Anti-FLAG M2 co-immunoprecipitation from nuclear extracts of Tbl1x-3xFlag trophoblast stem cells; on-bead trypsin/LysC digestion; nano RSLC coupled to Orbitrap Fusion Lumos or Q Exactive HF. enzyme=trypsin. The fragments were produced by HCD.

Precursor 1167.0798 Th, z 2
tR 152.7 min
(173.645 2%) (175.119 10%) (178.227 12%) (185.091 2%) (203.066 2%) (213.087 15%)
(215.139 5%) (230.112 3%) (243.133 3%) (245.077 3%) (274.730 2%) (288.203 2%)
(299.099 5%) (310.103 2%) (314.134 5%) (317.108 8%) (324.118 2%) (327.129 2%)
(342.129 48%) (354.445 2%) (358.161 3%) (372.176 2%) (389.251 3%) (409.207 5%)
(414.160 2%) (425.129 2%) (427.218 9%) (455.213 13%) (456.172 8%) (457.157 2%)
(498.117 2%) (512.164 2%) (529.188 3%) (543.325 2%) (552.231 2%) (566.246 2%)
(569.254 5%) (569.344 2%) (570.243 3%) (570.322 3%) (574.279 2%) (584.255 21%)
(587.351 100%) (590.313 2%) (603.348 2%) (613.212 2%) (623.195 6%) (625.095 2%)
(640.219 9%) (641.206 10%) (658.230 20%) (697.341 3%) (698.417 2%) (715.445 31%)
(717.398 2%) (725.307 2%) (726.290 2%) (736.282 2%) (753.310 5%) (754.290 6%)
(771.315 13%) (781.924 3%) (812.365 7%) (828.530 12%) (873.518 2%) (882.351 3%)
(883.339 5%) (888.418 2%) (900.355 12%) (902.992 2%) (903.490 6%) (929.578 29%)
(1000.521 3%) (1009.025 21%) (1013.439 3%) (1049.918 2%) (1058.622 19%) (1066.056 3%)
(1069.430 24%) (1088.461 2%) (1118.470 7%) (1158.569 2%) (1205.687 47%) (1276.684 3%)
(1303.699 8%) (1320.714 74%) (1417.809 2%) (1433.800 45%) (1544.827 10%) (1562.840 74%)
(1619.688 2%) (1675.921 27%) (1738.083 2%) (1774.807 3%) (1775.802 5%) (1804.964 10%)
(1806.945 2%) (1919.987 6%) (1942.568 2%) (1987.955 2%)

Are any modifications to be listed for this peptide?
None.

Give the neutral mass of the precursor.
Subtract 1.00728 from the m/z and multiply the result by 2: 2332.145 Da.

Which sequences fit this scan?
DSNPDEIEIDFETLKPTTLR
Probability correct: 99%

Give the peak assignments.
- y1 +R, 175.119
- y2 +L, 288.203
- y3 +T, 389.251
- y5 +PT, 587.351
- y6 +K, 715.445
- y7 +L, 828.530
- y8 +T, 929.578
- y9 +E, 1058.622
- y10 +F, 1205.687
- y10 2+, 603.348
- y11 +D, 1320.714
- y12 +I, 1433.800
- y12 2+, 717.398
- y13 +E, 1562.840
- y13 2+, 781.924
- y14 +I, 1675.921
- y15 +E, 1804.964
- y15 2+, 902.992
- y16 +D, 1919.987
- y17 2+ +P, 1009.025
- y18 2+ +N, 1066.056
- b2 +DS, 203.066
- b3 +N, 317.108
- b4 +P, 414.160
- b5 +D, 529.188
- b6 +E, 658.230
- b7 +I, 771.315
- b8 +E, 900.355
- b9 +I, 1013.439
- y5-H2O, 569.344
- y5-NH3, 570.322
- y6-NH3, 698.417
- y11-NH3, 1303.699
- y13-H2O, 1544.827
- y17-NH3 2+, 1000.521
- b3-H2O, 299.099
- b5-NH3, 512.164
- b6-H2O, 640.219
- b6-NH3, 641.206
- b7-H2O, 753.310
- b7-NH3, 754.290
- b8-H2O, 882.351
- b8-NH3, 883.339
- parent-NH3 2+, 1158.569
- internal PD-CO, 185.091
- internal PD, 213.087
- internal TL, 215.139
- internal EI, 243.133
- internal DE, 245.077
- internal PDE-H2O, 324.118
- internal NPD, 327.129
- internal PDE, 342.129
- internal DEI, 358.161
- internal EIE, 372.176
- internal PDEI, 455.213
- internal NPDE, 456.172
- internal PDEIE, 584.255
- internal PDEIEI, 697.341

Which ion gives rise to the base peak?
m/z 587.351 is identified as y5, representing the last 5 residues (PTTLR), charge 1+.

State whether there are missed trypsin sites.
Zero.